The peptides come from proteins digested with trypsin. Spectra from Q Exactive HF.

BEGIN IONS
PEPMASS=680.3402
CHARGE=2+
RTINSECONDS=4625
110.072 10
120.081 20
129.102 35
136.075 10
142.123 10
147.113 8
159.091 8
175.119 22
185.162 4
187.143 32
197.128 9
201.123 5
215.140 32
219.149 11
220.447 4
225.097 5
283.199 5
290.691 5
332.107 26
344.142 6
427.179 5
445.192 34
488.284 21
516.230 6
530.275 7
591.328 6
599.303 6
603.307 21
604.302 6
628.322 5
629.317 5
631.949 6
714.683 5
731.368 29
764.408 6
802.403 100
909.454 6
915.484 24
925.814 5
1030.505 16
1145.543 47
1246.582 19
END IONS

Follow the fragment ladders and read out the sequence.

Neutral precursor mass: 1358.666 Da, from m/z 680.3402 at charge 2+.

y ladder, starting at 19.018 for water plus a proton, read from the C-terminus:
y1 175.119: +156.101 = R
y(n) 488.284: +313.165 = residues left unassigned
y(n) 603.307: +115.023 = D
y(n) 731.368: +128.061 = Q
y(n) 802.403: +71.035 = A
y(n) 915.484: +113.081 = L/I
y(n) 1030.505: +115.021 = D
y(n) 1145.543: +115.038 = D
y(n) 1246.582: +101.039 = T
Delta mass, final y ion to intact peptide (MH+): 113.09 = L/I

b ions in order from the N-terminus, measured from a proton (1.007):
b2 215.140: +214.133 = a gap (could be L/I + T, in either order)
b4 445.192: +230.052 = tentatively D + D
b6 629.317: +184.125 = a gap (could be A + L/I, in either order)

Together the steps give LTDDLAQD[gap 313.165]R, with each open stretch written as its mass. L stands for leucine or isoleucine, which have the same mass.

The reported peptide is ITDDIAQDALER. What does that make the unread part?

- ALE: calculated 313.164, observed 313.165
Calculated mass 1358.668 Da; observed 1358.666 Da.

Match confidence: secure
Matched peaks: y1 175.12 | a2 187.14 | b2-H2O 197.13 | b2 215.14 | int(TDD) 332.11 | int(DDI) 344.14 | b4-H2O 427.18 | b4 445.19 | y4 488.28 | y5 603.31 | b6 629.32 | y6 731.37 | y7 802.40 | y8 915.48 | y9 1030.51 | y10 1145.54 | y11 1246.58